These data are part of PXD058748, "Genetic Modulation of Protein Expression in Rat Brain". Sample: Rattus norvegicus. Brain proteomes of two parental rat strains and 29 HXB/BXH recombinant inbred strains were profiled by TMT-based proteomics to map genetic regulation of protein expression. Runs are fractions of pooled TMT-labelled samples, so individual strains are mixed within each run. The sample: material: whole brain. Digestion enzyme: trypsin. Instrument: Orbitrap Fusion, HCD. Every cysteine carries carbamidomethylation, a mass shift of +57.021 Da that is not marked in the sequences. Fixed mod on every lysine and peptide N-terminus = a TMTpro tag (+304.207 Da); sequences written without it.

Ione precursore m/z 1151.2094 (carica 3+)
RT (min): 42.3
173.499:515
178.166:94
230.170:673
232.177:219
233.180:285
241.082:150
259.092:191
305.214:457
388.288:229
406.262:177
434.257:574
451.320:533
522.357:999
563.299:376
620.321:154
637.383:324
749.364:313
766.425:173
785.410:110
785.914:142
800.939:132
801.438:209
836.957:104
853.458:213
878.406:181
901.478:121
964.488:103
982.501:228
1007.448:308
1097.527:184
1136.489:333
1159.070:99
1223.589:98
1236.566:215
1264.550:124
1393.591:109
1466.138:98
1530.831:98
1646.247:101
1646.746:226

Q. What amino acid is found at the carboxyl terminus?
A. Lysine, written K.

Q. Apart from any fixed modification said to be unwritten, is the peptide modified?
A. None to report.

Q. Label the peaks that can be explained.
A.
| m/z | ion |
|---|---|
| 451.320 | y1+ |
| 522.357 | y2+ |
| 637.383 | y3+ |
| 766.425 | y4+ |
| 853.458 | y5+ |
| 982.501 | y6+ |
| 1097.527 | y7+ |
| 800.939 | y9++ |
| 434.257 | b1+ |
| 563.299 | b2+ |
| 620.321 | b3+ |
| 749.364 | b4+ |
| 878.406 | b5+ |
| 1007.448 | b6+ |
| 1136.489 | b7+ |
| 1264.550 | b9+ |
| 1393.591 | b10+ |
| 964.488 | y6-H2O+ |
| 406.262 | a1+ |
| 241.082 | internal-EE-H2O |
| 259.092 | internal-EE |
| 305.214 | cleaved tag |
| 801.438 | y9++ iso1 |

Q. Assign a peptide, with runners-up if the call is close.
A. EEGEEEEGAEEEEAAKDESEDAK (confidence 0.99)

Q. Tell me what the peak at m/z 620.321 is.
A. Ion b3+ is the peak at m/z 620.321: the first 3 residues (EEG), charge 1+.

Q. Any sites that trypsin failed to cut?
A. missed=1; after K16.

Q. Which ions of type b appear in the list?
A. b1, b2, b3, b4, b5, b6, b7, b9 and b10.

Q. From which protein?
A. Neurofilament light polypeptide (Nefl, P19527), residues 485 to 507.